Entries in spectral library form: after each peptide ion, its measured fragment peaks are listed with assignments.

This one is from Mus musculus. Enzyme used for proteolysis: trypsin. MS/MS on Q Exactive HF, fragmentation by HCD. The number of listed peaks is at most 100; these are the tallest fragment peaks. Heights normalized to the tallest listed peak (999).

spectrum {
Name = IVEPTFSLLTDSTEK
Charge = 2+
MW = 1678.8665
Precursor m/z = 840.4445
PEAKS
101.0715, 37 / 102.0553, 65 = E immonium / 110.0716, 73 / 120.0810, 302 = F immonium / 129.1025, 176 = y1-H2O / 130.0864, 110 = y1-NH3 / 136.0757, 277 / 147.1127, 178 = y1
157.0610, 41 / 159.0915, 145 / 171.1130, 49 / 173.1289, 49 / 174.0877, 42 / 181.0972, 39 / 184.0716, 40 / 185.1647, 440 = a2
199.1071, 99 / 201.1234, 108 / 202.0826, 160 / 212.1032, 38 / 213.1599, 403 = b2 / 219.1495, 64 / 221.1288, 92 / 229.1183, 152
234.1455, 56 / 246.1811, 42 / 247.1445, 44 / 253.0937, 124 / 254.0776, 77 / 271.1038, 231 / 283.1439, 58 / 301.3373, 145
310.1395, 47 / 310.1766, 40 / 311.1382, 63 / 316.1280, 44 / 320.1234, 47 / 326.1434, 129 / 328.1648, 45 / 342.2019, 74 = b3
343.1995, 67 / 358.1625, 152 / 360.2253, 41 / 380.1580, 44 / 397.2187, 73 / 408.1866, 38 / 415.1979, 75 / 416.1555, 41
425.2144, 162 / 429.2122, 48 / 434.1654, 94 / 435.1516, 36 / 455.2198, 51 / 457.2404, 64 / 464.2359, 68 = y4 / 471.2458, 36
474.2646, 37 / 526.2313, 43 / 528.2811, 39 / 529.3071, 64 / 536.2860, 39 / 537.2698, 64 / 546.2913, 38 = internal PTFSL / 553.3104, 41
554.2949, 460 / 571.3199, 999 / 579.2614, 56 = y5 / 581.2401, 37 / 582.2208, 48 / 608.2709, 37 / 667.3818, 57 / 669.8415, 159 = y12^2
680.3070, 232 = y6 / 684.4055, 134 / 793.3943, 221 = y7 / 794.3785, 61 / 810.3267, 35 / 870.4835, 141 / 906.4835, 117 = y8 / 926.4866, 35
981.5074, 68 / 982.5039, 72 / 983.0198, 40 / 993.5097, 233 = y9 / 999.5278, 141 / 1000.5178, 77 / 1024.5414, 97 / 1062.5662, 38
1063.5720, 40 / 1081.5665, 44 / 1095.5687, 111 / 1098.5889, 94 / 1140.5853, 151 = y10 / 1151.6715, 35 / 1208.6564, 51 / 1241.6147, 87 = y11
1245.6559, 46 / 1338.6820, 389 = y12 / 1449.6868, 37 / 1467.7181, 100 = y13
}
Confidence: 99%